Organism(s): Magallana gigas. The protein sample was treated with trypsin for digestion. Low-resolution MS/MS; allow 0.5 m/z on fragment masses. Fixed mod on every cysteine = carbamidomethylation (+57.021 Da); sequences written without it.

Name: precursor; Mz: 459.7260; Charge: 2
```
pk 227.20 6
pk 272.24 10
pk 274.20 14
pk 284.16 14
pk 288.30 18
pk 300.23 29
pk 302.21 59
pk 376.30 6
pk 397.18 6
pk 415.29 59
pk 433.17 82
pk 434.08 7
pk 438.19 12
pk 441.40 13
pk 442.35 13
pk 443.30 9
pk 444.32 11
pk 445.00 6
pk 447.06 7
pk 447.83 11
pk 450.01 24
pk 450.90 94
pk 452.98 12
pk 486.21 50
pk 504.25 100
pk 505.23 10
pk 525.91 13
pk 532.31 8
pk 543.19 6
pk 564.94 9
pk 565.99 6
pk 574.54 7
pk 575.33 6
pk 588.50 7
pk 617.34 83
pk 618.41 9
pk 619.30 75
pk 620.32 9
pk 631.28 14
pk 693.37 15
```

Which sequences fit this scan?
DWLAGSNR
Probability: 0.95

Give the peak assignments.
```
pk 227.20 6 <n/a>
pk 272.24 10 <n/a>
pk 274.20 14 <a2>
pk 284.16 14 <b2-H2O>
pk 288.30 18 <n/a>
pk 300.23 29 <n/a>
pk 302.21 59 <b2>
pk 376.30 6 <y3>
pk 397.18 6 <b3-H2O>
pk 415.29 59 <b3>
pk 433.17 82 <y4>
pk 434.08 7 <y4 M+1>
pk 438.19 12 <n/a>
pk 441.40 13 <n/a>
pk 442.35 13 <n/a>
pk 443.30 9 <n/a>
pk 444.32 11 <n/a>
pk 445.00 6 <n/a>
pk 447.06 7 <n/a>
pk 447.83 11 <n/a>
pk 450.01 24 <n/a>
pk 450.90 94 <precursor-H2O(2+)>
pk 452.98 12 <n/a>
pk 486.21 50 <b4>
pk 504.25 100 <y5>
pk 505.23 10 <y5 M+1>
pk 525.91 13 <n/a>
pk 532.31 8 <n/a>
pk 543.19 6 <b5>
pk 564.94 9 <n/a>
pk 565.99 6 <n/a>
pk 574.54 7 <n/a>
pk 575.33 6 <n/a>
pk 588.50 7 <n/a>
pk 617.34 83 <y6>
pk 618.41 9 <y6 M+1>
pk 619.30 75 <n/a>
pk 620.32 9 <n/a>
pk 631.28 14 <n/a>
pk 693.37 15 <n/a>
```

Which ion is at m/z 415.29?
mz=415.29; ion=b3; description=the first 3 residues (DWL), charge 1+

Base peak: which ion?
The m/z 504.25 peak is y5, meaning the last 5 residues (AGSNR), charge 1+.

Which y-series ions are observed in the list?
y3, y4, y5 and y6.